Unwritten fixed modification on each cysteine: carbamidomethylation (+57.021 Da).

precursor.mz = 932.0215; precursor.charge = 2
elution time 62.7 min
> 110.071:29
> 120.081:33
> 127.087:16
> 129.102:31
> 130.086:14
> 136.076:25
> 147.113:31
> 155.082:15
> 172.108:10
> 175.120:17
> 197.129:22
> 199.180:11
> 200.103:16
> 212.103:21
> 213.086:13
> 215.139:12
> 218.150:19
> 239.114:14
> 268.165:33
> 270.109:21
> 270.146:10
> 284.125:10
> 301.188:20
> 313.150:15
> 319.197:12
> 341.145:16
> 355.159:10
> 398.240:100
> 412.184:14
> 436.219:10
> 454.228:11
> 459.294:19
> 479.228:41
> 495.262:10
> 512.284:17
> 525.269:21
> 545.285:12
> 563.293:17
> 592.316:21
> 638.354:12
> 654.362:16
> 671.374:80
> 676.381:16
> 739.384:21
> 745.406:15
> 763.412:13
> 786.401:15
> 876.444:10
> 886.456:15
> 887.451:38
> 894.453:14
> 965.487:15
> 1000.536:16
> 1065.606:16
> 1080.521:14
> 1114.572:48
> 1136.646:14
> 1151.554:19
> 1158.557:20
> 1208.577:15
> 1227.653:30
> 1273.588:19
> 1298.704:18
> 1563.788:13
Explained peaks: 147.11 y1 +K; 301.19 y3 +PG; 398.24 y4 +P; 512.28 y5 +N; 654.36 y7 +AA; 1065.61 y11; 1136.65 y12 +A; 215.14 b2 +IT; 129.10 y1-H2O; 130.09 y1-NH3; 197.13 b2-H2O; 268.17 b3-H2O
Assignment: ITAVNDIAGQLLAANPPGK
Match confidence: very likely
Also possible: nothing close
Mods: none
Molecular formula: C82H139N23O26
Source protein: Spectrin beta chain (SPTBN2, G1T7I5)
Protein positions: 942-960
Species: Oryctolagus cuniculus
Order not shown by the fragments: I1-T2, A3-I7, G9-L12, P17-G18
Looks chimeric with: LLGPDAAINLTDPDGALAK [z=2] - 218.15 y2; 459.29 y5; 638.35 b7; 671.37 y7; 786.40 y8; 887.45 y9; 1000.54 y10; 1114.57 y11; 1227.65 y12; 1298.70 y13

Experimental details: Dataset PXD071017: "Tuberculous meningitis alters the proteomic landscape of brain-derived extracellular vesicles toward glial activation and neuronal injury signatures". Sample origin: Oryctolagus cuniculus. Digested with trypsin. MS used: Orbitrap Exploris 240.